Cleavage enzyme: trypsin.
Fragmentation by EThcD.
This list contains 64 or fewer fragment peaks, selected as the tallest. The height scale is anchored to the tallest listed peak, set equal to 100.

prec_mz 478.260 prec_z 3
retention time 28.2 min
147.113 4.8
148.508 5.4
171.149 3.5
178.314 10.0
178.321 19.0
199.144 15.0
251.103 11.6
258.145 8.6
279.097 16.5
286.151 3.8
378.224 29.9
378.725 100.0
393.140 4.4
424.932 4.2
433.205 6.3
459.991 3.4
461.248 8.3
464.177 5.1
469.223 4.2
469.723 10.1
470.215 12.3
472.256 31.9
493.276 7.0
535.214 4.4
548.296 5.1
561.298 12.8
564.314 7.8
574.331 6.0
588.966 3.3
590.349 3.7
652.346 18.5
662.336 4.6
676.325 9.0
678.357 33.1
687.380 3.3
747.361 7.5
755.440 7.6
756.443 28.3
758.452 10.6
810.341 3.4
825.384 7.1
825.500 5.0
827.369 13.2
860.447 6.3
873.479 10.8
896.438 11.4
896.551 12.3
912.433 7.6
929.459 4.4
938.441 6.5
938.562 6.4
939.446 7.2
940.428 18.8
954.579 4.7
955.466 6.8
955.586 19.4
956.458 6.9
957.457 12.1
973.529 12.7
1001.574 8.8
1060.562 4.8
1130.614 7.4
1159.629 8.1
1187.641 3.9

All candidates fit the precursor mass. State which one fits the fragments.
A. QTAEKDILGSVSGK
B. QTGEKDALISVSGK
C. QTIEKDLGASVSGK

B
Matched b, y, c and z ions: 7 for A, 18 for B and 8 for C.

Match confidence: 99%
What each peak is: y1 (147.11), c4 (433.21), z5 (461.25), precursor-H2O³⁺ (472.26), c5 (561.30), z6 (574.33), y6 (590.35), c13²⁺ (652.35), c6 (676.33), c7 (747.36), z8 (758.45), c8 (860.45), z9 (873.48), c9 (973.53), z10 (1001.57), c10 (1060.56), z11 (1130.61), c11 (1159.63), z12 (1187.64)
Likely also present: DYNAAFQK (2+, m/z 478.73): b2 (279.10), b3 (393.14), b4 (464.18), y4 (493.28), b5 (535.21), y5 (564.31), y6 (678.36), b7 (810.34)